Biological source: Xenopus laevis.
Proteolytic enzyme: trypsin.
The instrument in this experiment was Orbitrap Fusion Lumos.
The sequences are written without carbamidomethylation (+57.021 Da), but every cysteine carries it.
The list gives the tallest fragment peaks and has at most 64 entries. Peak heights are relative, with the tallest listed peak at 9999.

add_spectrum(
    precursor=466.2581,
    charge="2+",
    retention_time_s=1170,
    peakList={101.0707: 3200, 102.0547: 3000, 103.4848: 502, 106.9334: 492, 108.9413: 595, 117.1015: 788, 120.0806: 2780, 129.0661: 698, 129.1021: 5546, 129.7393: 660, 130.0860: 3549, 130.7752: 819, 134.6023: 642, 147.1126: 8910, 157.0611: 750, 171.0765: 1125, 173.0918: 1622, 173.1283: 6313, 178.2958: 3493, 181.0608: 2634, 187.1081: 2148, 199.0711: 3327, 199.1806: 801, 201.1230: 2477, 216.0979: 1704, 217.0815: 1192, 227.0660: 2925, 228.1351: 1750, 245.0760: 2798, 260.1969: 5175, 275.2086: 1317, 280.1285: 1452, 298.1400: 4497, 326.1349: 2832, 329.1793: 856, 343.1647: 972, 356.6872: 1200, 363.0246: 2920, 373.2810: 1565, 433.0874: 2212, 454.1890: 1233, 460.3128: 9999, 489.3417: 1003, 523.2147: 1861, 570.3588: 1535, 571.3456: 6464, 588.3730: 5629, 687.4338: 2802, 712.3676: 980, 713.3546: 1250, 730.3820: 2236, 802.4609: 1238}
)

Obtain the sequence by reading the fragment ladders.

At charge 2+, a precursor m/z of 466.2581 gives a neutral mass of 930.502 Da.

y-ion ladder, read starting at the C-terminus, from H2O plus a proton (19.018):
y1 147.1126: +128.0948 = K
y2 260.1969: +113.0843 = L/I
y3 373.2810: +113.0841 = L/I
y4 460.3128: +87.0318 = S
y5 588.3730: +128.0602 = Q
y6 687.4338: +99.0608 = V
y7 802.4609: +115.0271 = D
From the end of the y ladder to the whole peptide (MH+): 129.05 = E

Spectrum assigned to EDVQSLLK (calc. 930.502 Da). Caveat: nothing in these steps tells L from I.

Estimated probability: 99%
Annotation: y1 147.1126, y2 260.1969, y3 373.2810, y4 460.3128, y5 588.3730, y6 687.4338, y7 802.4609, b2 245.0760, y1-H2O 129.1021, y1-NH3 130.0860, y5-H2O 570.3588, y5-NH3 571.3456, b2-H2O 227.0660, b3-H2O 326.1349, b4-H2O 454.1890, a1 102.0547, a2 217.0815, internal-SL-CO 173.1283, internal-SL 201.1230, internal-QS 216.0979, internal-VQ 228.1351, internal-QSL 329.1793, imm(Q) 101.0707